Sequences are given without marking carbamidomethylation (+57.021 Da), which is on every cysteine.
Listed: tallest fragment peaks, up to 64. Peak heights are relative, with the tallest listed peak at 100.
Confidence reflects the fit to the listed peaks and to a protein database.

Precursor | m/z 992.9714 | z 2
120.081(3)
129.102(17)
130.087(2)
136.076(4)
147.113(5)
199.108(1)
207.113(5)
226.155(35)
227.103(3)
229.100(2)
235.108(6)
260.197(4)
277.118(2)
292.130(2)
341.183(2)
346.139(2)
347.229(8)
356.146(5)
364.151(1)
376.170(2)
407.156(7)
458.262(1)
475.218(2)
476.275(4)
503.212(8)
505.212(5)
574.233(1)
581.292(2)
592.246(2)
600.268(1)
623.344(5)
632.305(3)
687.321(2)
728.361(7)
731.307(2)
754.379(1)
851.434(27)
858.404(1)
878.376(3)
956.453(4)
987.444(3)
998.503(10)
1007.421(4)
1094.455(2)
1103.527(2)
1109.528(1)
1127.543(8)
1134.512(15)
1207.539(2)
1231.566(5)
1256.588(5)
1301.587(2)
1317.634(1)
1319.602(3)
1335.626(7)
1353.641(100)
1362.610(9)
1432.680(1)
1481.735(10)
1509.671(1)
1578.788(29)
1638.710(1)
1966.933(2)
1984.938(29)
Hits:
1. YAGDPKPEEFPMFESLK - 99%
Theoretical neutral mass: 1983.9288 Da; Precursor error: -0.3 ppm; Matched intensity: 93%; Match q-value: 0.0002; Protein match: Phosphoglycerate mutase (LOC113503204, A0A7E5WJC3); Position in protein: 143-159; Observed mass: 1983.928 Da; Order taken from the database: Y1-A2
Matched peaks: 147.113: y1, 260.197: y2, 347.229: y3, 476.275: y4, 623.344: y5, 754.379: y6, 851.434: y7, 998.503: y8, 1127.543: y9, 1256.588: y10, 1353.641: y11, 1481.735: y12, 1578.788: y13, 235.108: b2, 292.130: b3, 407.156: b4, 632.305: b6, 858.404: b8, 987.444: b9, 1134.512: b10, 1231.566: b11, 1362.610: b12, 1509.671: b13, 1638.710: b14, 129.102: y1-H2O, 130.087: y1-NH3, 458.262: y4-H2O, 1109.528: y9-H2O, 1335.626: y11-H2O, 207.113: a2, 1984.938: precursor, 199.108: int PE-CO, 226.155: int PK, 227.103: int PE, 229.100: int PM, 277.118: int EF, 341.183: int DPK, 346.139: int FES-H2O, 356.146: int PEE, 364.151: int FES, 376.170: int FPM, 503.212: int PEEF, 505.212: int EFPM, 581.292: int PKPEE, 592.246: int PMFES, 600.268: int PEEFP, 728.361: int PKPEEF, 731.307: int PEEFPM, 120.081: immonium F, 136.076: immonium Y

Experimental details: Species listed for the study: Spodoptera frugiperda and Trichoplusia ni. Enzyme: trypsin. Fragment peaks have been charge-reduced to 1+ wherever their charge could be determined.